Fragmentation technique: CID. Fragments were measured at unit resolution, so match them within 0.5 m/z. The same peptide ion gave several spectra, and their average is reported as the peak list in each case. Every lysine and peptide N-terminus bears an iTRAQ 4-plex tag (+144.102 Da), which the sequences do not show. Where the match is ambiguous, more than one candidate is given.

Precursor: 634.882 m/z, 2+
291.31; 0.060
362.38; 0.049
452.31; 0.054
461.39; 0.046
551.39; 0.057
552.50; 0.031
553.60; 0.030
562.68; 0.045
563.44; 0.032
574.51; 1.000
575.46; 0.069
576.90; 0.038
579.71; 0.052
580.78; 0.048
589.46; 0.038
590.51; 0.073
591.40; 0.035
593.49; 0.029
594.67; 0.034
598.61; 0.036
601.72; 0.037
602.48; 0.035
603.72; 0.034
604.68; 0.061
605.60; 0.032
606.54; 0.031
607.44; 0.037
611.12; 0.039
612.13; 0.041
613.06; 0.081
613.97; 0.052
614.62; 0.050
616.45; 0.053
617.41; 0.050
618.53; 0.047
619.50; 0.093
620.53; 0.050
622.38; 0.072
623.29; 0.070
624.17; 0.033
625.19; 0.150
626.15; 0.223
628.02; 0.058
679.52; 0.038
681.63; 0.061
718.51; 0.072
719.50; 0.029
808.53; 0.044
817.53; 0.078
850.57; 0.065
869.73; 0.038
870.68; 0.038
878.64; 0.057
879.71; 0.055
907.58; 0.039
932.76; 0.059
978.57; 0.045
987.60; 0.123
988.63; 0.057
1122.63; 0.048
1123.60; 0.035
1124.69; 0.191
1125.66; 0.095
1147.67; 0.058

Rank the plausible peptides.
HGLVQEVAK
Confidence: 99%
Other candidates: none close

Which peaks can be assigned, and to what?
291.31 is y1; 362.38 is y2; 452.31 is b3; 461.39 is y3; 551.39 is b4; 590.51 is y4; 591.40 is y4 isotope; 626.15 is precursor-H2O++; 679.52 is b5; 718.51 is y5; 719.50 is y5 isotope; 808.53 is b6; 817.53 is y6; 907.58 is b7; 978.57 is b8; 987.60 is y8; 988.63 is y8 isotope

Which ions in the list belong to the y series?
y1, y2, y3, y4, y5, y6 and y8.

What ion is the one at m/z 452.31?
m/z 452.31 is b3: the first 3 residues (HGL), charge 1+.

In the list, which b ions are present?
b3, b4, b5, b6, b7 and b8.